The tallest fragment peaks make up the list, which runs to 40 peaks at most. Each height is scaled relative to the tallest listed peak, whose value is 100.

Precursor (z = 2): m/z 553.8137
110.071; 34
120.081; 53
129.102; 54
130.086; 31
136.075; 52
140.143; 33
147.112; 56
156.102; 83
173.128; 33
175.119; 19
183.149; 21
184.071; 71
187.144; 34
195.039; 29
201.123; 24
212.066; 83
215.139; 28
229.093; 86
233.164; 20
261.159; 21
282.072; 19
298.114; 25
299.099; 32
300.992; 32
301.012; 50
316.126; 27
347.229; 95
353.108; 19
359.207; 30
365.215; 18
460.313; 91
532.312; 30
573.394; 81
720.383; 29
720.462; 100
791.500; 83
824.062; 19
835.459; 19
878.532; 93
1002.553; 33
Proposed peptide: NNSAFLLK[+72.0211]K, 90%
PTMs: lactylation on K8
Backbone bonds with an ion: 7 of 8
Precursor neutral mass: 1105.613 Da
Residues whose order the peaks leave open: none
Peaks accounted for:
110.071; 34 = unassigned
120.081; 53 = immonium F
129.102; 54 = y1-H2O
130.086; 31 = y1-NH3
136.075; 52 = unassigned
140.143; 33 = unassigned
147.112; 56 = y1
156.102; 83 = unassigned
173.128; 33 = unassigned
175.119; 19 = unassigned
183.149; 21 = unassigned
184.071; 71 = unassigned
187.144; 34 = unassigned
195.039; 29 = unassigned
201.123; 24 = unassigned
212.066; 83 = b2-NH3
215.139; 28 = unassigned
229.093; 86 = b2
233.164; 20 = int FL-CO
261.159; 21 = int FL
282.072; 19 = unassigned
298.114; 25 = b3-H2O
299.099; 32 = b3-NH3
300.992; 32 = unassigned
301.012; 50 = unassigned
316.126; 27 = b3
347.229; 95 = y2
353.108; 19 = unassigned
359.207; 30 = unassigned
365.215; 18 = unassigned
460.313; 91 = y3
532.312; 30 = unassigned
573.394; 81 = y4
720.383; 29 = unassigned
720.462; 100 = y5
791.500; 83 = y6
824.062; 19 = unassigned
835.459; 19 = unassigned
878.532; 93 = y7
1002.553; 33 = unassigned

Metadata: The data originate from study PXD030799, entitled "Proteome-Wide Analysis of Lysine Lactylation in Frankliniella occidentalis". Taxon: Frankliniella sp. BIOUG14947-G11. Sample conditions: material: whole insect; extract: anti-lactyllysine immunoaffinity enrichment. The protein sample was treated with trypsin for digestion. Run on Q Exactive HF, fragmented with HCD.